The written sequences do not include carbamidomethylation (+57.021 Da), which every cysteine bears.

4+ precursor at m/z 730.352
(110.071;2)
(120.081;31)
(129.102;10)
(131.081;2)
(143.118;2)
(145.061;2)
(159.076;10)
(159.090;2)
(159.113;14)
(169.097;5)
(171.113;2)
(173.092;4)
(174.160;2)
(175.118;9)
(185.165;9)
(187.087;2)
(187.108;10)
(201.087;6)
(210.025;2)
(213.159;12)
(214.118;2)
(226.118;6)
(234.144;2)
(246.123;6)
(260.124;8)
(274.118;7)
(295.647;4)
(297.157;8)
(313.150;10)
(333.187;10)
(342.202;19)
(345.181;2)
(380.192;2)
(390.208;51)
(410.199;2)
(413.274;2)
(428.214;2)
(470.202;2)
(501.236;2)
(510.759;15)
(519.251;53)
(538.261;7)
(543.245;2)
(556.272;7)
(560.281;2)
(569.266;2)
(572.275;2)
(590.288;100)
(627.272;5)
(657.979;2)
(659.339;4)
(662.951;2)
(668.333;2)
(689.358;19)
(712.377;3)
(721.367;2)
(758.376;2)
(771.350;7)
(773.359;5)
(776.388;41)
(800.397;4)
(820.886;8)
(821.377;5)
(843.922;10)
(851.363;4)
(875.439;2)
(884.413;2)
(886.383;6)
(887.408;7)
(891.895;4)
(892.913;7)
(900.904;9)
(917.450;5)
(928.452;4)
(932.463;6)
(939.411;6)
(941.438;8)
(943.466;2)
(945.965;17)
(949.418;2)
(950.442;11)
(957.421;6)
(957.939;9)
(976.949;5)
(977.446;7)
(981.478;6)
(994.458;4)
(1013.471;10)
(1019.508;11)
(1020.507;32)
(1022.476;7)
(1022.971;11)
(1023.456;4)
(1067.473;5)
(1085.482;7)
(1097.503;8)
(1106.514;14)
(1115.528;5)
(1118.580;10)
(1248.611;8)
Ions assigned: immonium H = 110.071, immonium F = 120.081, a2+ = 131.081, int(VA-CO) = 143.118, int(GS) = 145.061, b2+ = 159.076, int(VS-CO) = 159.113, int(PA) = 169.097, int(VA) = 171.113, int(AE-CO) = 173.092, y1+ = 175.118, int(VS) = 187.108, int(AE) = 201.087, b3+ = 260.124, y6++ = 295.647, int(PAQ) = 297.157, y3+ = 333.187, y7++ = 345.181, y4+ = 390.208, b5-H2O+ = 410.199, b5+ = 428.214, y5-H2O+ = 501.236, y5+ = 519.251, b6-H2O+ = 538.261, b6+ = 556.272, y6-H2O+ = 572.275, y6+ = 590.288, y7+ = 689.358, y15-H2O++ = 712.377, y15++ = 721.367, y8-H2O+ = 758.376, b9+ = 771.350, y8+ = 776.388, y17++ = 800.397, y18++ = 843.922, b19++ = 851.363, b10+ = 886.383, b20-H2O++ = 891.895, b20++ = 900.904, y19++ = 917.450, y10+ = 932.463, b11-H2O+ = 939.411, b21-H2O++ = 941.438, y20++ = 945.965, b21++ = 950.442, b11+ = 957.421, y21++ = 981.478, b23-H2O++ = 1013.471, y11+ = 1019.508, b23++ = 1022.476, b23++ M+1 = 1022.971, b13-H2O+ = 1067.473, b13+ = 1085.482, b25-H2O++ = 1106.514, b25++ = 1115.528, y12+ = 1118.580
Top hit: TGTPAQGSADAAGFSSASHVVSGVSVAEGGTR
Conf.: 99%
Next best: none
Modifications: none
Elemental formula: C120H192N38O47
Monoisotopic mass: 2917.3802 Da
Share of listed intensity explained: 70%
Backbone bonds with an ion: 24 of 31
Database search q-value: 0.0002
Species: Toxoplasma gondii
Precursor neutral mass: 2917.379 Da

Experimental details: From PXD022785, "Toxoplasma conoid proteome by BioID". The analysed material came from Toxoplasma gondii RH. Protein digestion was performed with trypsin. The peptides were measured on Q Exactive.